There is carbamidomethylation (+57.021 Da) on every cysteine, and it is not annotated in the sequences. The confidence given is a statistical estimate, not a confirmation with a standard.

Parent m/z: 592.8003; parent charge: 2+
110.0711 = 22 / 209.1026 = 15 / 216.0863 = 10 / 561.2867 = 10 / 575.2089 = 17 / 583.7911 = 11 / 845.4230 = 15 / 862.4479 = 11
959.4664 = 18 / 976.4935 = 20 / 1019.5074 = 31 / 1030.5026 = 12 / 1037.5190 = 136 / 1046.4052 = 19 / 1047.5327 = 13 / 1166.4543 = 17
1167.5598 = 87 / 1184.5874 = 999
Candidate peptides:
1. HANPSERARF: 90%
PTMs: none
Elemental formula: C50H77N19O15
Monoisotopic mass: 1183.5847 Da
Error: +1.2 ppm
Intensity explained: 80%
Bonds covered: 4 of 9
Protein match: Coatomer subunit beta (COPB1, P53618)
Location: 236-245
Measured neutral mass: 1183.586 Da
Order not shown by the fragments: P4-R9
Fragment assignments: 862.4479 -> y_7, 976.4935 -> y_8 +N, 1047.5327 -> y_9 +A, 209.1026 -> b_2 +HA, 1019.5074 -> b_9, 845.4230 -> y_7-NH3, 959.4664 -> y_8-NH3, 1030.5026 -> y_9-NH3, 583.7911 -> p-H2O++, 1184.5874 -> p, 110.0711 -> H immonium

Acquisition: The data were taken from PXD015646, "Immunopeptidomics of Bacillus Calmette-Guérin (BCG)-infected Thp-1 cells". Conditions of this sample: organism: Homo sapiens infected with Mycobacterium bovis BCG; strain: THP-1; material: macrophage-like cells (PMA-differentiated); treatment: infection with BCG-GFP; extract: HLA class I-bound peptides (W6/32 immunoprecipitation); fraction: pooled odd HPLC fractions. No protease digestion was performed before the peptides were measured. Instrument | Orbitrap Fusion Lumos.